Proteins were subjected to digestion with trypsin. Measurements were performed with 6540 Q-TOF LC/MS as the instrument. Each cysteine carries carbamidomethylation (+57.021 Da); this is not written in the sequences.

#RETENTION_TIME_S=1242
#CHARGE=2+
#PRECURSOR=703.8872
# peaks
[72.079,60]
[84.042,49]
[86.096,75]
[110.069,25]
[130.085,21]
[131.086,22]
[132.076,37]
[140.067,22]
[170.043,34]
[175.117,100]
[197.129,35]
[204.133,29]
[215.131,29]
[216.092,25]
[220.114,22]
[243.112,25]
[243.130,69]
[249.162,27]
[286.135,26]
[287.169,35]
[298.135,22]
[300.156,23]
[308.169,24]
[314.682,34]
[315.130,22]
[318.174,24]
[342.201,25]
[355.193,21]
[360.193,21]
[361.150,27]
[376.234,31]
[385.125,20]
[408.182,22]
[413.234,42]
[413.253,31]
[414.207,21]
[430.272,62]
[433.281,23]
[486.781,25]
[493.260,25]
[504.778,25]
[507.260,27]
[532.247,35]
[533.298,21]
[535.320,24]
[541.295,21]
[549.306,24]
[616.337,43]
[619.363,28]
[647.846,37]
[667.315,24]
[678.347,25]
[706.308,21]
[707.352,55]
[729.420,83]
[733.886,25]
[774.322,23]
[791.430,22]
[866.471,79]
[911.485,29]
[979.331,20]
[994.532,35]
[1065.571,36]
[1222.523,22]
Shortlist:
* LEVAQHLGEGVVR (99%)
Molecular formula: C61H103N19O19; Order not fixed by the main ion series: L1-E2, G8-E9, G10-V12
What each peak is:
mz,ion
72.08,imm. V
84.04,imm. E-H2O
86.10,imm. L/I
110.07,imm. H
175.12,y1
243.13,b2
286.14,internal-EGV
300.16,y6-NH3^2
308.17,internal-HLG
342.20,b3
413.23,b4
413.25,y4-NH3
430.27,y4
533.30,y10^2
541.30,b5
616.34,y6
678.35,b6
729.42,y7
791.43,b7
866.47,y8
994.53,y9
1065.57,y10